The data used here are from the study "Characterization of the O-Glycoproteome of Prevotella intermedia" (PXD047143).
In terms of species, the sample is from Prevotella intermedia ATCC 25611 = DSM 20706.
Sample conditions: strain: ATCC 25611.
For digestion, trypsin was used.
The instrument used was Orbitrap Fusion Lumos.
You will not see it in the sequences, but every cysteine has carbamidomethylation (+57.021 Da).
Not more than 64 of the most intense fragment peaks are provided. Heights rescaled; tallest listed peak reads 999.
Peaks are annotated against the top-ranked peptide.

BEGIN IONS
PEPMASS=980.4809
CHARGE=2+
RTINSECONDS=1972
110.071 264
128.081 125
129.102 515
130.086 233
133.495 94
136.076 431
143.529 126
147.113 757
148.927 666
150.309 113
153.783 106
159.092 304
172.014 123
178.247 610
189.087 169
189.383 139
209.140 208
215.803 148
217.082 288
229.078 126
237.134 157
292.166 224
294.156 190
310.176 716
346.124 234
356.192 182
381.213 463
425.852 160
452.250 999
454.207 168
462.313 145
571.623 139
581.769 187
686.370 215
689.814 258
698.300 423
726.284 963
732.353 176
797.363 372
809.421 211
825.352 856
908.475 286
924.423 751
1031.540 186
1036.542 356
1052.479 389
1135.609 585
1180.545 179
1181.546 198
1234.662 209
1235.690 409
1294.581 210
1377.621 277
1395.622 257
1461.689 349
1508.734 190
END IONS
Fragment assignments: 110.071 immonium H, 129.102 y1-H2O, 130.086 y1-NH3, 136.076 immonium Y, 147.113 y1, 159.092 immonium W, 189.087 a2, 209.140 HV-CO internal, 217.082 b2, 237.134 HV internal, 292.166 y2-H2O, 294.156 GHV internal, 310.176 y2, 346.124 b3, 356.192 VQQ internal, 381.213 y3, 452.250 y4, 581.769 b10-H2O++, 686.370 y12++, 726.284 b6, 825.352 b7, 908.475 y8, 924.423 b8, 1036.542 y9, 1052.479 b9, 1135.609 y10, 1180.545 b10, 1181.546 b10 isotope, 1294.581 b11, 1377.621 b12-H2O, 1395.622 b12
Sequence: SEEWGHVVQQNTIAAYK (confidence 99%)
Theoretical neutral mass: 1958.9486 Da
Intensity explained: 68%
Cleavages seen: 14 of 16
Order taken from the database: S1-E2, W4-G5